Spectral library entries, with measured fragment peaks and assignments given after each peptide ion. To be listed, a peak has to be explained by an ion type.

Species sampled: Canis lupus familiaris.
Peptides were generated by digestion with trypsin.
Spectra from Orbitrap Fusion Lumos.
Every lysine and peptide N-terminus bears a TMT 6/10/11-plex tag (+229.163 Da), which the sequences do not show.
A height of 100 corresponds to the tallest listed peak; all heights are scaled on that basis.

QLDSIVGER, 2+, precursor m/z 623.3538
158.0918	12	y1-NH3+
175.1183	56	y1+
187.0705	7	internal GE
201.1230	7	internal SI
230.1695	56	intact tag
330.2332	17	a1+
344.1562	19	y3-NH3+
358.2282	36	b1+
361.1819	8	y3+
443.2245	13	y4-NH3+
460.2521	8	y4+
471.3127	14	b2+
573.3350	6	y5+
586.3394	67	b3+
614.8405	13	prec-NH3++
642.3578	6	y6-H2O+
655.3603	7	b4-H2O+
660.3671	100	y6+
673.3718	59	b4+
758.4602	15	a5+
768.4445	7	b5-H2O+
775.3952	22	y7+
786.4555	51	b5+
885.5229	18	b6+
888.4793	28	y8+
942.5479	11	b7+
1071.5811	14	b8+
ID confidence: near certain

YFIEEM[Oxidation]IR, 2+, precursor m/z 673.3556
158.0923	5	y1-NH3+
175.1186	22	y1+
230.1699	38	intact tag
271.1769	5	y2-NH3+
288.2032	7	y2+
371.2390	5	y3-CH4SO+
393.2341	10	b1+
500.2831	9	y4-CH4SO+
540.3009	13	b2+
641.3564	100	prec-CH4SO++
653.3834	12	b3+
782.4296	14	b4+
883.4802	8	a5+
889.4793	5	y7-CH4SO+
911.4737	17	b5+
994.5094	9	b6-CH4SO+
ID confidence: near certain